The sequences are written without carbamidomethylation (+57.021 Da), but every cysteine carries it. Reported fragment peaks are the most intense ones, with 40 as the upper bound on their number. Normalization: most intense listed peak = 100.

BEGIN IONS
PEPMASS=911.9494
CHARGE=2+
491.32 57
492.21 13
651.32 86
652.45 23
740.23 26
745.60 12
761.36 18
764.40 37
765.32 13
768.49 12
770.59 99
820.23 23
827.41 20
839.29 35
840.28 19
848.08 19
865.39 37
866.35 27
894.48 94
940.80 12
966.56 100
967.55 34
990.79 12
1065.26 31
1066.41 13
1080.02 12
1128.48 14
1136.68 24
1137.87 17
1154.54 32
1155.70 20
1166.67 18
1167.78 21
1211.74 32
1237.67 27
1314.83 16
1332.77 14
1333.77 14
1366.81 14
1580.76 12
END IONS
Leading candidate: ELTIEATVTTLCPCSK, 99%
Modifications: only the fixed ones
Monoisotopic mass: 1821.8852 Da
Mass error: -0.5 ppm
Share of listed intensity explained: 43%
Cleavages seen: 9 of 15
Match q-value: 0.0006
Species: Staphylococcus aureus
Measured neutral mass: 1821.884 Da
Order not shown by the fragments: E1-L2, T3-I4, T7-V8, P13-K16
Explained peaks:
- 491.32: y4
- 492.21: y4 iso1
- 651.32: y5
- 652.45: y5 iso1
- 764.40: y6
- 765.32: y6 iso1
- 865.39: y7
- 966.56: y8
- 967.55: y8 iso1
- 1166.67: y10
- 1237.67: y11
- 1332.77: b12
- 1333.77: b12 iso1
- 1366.81: y12
- 1580.76: y14

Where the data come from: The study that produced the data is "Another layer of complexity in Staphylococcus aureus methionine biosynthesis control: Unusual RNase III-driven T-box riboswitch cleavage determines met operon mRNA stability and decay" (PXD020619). Species of origin: Staphylococcus aureus subsp. aureus str. Newman. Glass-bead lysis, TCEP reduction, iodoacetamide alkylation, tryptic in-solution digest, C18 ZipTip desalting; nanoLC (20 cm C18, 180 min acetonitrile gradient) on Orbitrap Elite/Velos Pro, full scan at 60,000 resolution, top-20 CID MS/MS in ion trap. Experimental condition: strain: Newman; material: cells; medium: chemically defined medium without methionine; treatment: methionine addition after methionine deprivation; dose: 10 mM methionine. Enzyme: trypsin. Expect fragment mass errors of up to 0.5 m/z.